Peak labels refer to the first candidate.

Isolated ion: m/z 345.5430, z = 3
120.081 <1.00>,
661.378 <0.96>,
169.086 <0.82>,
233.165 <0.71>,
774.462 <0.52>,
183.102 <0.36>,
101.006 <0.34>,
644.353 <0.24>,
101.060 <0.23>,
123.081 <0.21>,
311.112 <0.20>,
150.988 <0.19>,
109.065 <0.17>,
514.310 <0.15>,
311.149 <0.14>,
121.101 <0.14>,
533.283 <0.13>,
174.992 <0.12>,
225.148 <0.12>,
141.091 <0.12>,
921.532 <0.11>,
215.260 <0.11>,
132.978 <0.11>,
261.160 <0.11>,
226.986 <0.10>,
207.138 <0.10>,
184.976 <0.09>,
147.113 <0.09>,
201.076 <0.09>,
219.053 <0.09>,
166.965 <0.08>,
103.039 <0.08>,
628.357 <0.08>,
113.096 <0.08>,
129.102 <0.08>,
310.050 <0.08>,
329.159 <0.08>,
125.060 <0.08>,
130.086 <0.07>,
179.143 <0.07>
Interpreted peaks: imm(F) at 120.081, y1-H2O at 129.102, y1-NH3 at 130.086, y1 at 147.113, a2 at 233.165, b2 at 261.160, y4 at 514.310, y5-NH3 at 644.353, y5 at 661.378, y6 at 774.462, y7 at 921.532
Best match: LFIFRNPK (almost certain)
Molecular formula: C51H79N13O10; Monoisotopic mass: 1033.6073 Da; Precursor error: -0.1 ppm; Share of listed intensity explained: 47%; Backbone bonds with an ion: 5 of 7; Protein match: Limbin (EVC2, Q86UK5); Residues: 1272-1279; Measured neutral mass: 1033.607 Da

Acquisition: Species sampled: Homo sapiens. Conditions of this sample: strain: HEK293; material: cell lysate pull-down (bound fraction); extract: nanotrap immunoprecipitation. The protease here was trypsin. These spectra were measured on Q Exactive HF. Fragment m/z values are singly charged equivalents where a charge could be assigned, and as recorded otherwise.